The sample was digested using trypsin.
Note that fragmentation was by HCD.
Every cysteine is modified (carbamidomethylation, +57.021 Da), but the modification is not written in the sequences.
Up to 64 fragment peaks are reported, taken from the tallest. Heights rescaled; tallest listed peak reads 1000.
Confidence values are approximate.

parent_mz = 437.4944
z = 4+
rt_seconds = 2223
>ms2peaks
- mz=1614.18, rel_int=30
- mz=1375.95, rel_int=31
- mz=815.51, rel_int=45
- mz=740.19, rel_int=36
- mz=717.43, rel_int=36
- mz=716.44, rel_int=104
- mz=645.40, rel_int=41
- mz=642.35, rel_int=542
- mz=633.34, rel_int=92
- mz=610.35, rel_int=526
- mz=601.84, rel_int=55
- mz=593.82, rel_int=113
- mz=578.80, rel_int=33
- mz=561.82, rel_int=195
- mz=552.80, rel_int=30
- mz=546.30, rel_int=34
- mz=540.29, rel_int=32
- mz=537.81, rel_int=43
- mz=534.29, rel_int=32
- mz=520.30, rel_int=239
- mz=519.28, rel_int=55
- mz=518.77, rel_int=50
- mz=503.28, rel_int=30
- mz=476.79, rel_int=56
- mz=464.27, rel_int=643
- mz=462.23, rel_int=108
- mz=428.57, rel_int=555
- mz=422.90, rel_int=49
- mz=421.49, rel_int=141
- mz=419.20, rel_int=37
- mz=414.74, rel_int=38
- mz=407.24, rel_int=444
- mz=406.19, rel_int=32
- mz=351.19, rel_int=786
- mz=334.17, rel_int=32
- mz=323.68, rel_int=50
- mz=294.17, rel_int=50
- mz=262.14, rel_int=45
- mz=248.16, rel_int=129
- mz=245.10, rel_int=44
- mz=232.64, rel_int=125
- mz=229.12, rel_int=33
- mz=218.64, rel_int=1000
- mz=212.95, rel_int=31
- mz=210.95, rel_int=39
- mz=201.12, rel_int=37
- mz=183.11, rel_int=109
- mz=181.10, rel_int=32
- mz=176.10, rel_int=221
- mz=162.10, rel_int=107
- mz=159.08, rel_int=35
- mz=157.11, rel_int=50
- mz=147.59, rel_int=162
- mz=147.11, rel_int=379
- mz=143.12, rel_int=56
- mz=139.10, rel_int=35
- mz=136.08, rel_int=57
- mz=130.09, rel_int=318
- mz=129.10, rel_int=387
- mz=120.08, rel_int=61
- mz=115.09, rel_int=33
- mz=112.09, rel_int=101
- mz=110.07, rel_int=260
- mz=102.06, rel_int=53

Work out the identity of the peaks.
  147.11 y1
  248.16 y2
  645.40 y5
  716.44 y6
  815.51 y7
  476.79 y8++
  520.30 y9++
  593.82 y10++
  642.35 y11++
  428.57 y11+++
  294.17 b2
  147.59 b2++
  351.19 b3
  176.10 b3++
  464.27 b4
  232.64 b4++
  534.29 b14+++
  129.10 y1-H2O
  130.09 y1-NH3
  561.82 y10-CH4SO++
  610.35 y11-CH4SO++
  633.34 y11-H2O++
  334.17 b3-NH3
  421.49 precursor-CH4SO++++
  245.10 int(PM(+15.99))
  110.07 imm. H
  112.09 imm. R-NH3

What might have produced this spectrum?
RHGIPM(+15.99)SHVARQITK [secure, 99%]

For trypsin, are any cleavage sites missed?
2: after R1 and R11.

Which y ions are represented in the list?
y1, y2, y5, y6, y7, y8, y9, y10 and y11.

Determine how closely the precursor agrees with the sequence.
Calc. m/z 437.4941, error +0.8 ppm.

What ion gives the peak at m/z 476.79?
Peak m/z 476.79 -> y8++: the last 8 residues (HVARQITK), charge 2+.